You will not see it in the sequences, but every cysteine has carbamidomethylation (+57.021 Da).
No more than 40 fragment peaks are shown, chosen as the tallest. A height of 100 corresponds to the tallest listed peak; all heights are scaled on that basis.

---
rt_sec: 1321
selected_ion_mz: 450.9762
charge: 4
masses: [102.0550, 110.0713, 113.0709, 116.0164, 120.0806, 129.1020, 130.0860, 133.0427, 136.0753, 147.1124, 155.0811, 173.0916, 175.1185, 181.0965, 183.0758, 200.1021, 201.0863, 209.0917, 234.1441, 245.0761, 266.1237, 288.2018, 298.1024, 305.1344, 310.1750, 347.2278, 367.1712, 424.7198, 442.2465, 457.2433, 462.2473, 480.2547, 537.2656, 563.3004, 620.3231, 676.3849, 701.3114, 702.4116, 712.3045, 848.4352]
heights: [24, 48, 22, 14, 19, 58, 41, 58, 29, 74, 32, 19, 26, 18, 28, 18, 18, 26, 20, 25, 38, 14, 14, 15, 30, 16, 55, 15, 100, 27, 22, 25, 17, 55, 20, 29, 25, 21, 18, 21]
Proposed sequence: HQTLCAEIDIHQAHK - 90%
Share of listed intensity explained: 43%; Bond coverage: 6 of 14; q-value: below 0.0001; Neutral mass: 1799.876 Da; Order not fixed by the main ion series: H1-Q2, C5-I8, D9-I10, H11-H14
Explained peaks: {"y1": 147.11, "immonium C(cam)": 133.04, "y1-H2O": 129.10, "b3": 367.17, "immonium H": 110.07, "y1-NH3": 130.09, "b2": 266.12, "b4": 480.25, "immonium E": 102.06, "b4-H2O": 462.25, "y7": 848.44, "y5": 620.32, "y9-NH3²⁺": 537.27, "y7²⁺": 424.72}

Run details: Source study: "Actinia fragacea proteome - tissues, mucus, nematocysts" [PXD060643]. Species sampled: Actinia fragacea. Recorded for this sample: material: nematocysts; extract: SDT buffer protein extract, trypsin digest. The digesting enzyme was trypsin. The spectra were recorded on Q Exactive HF.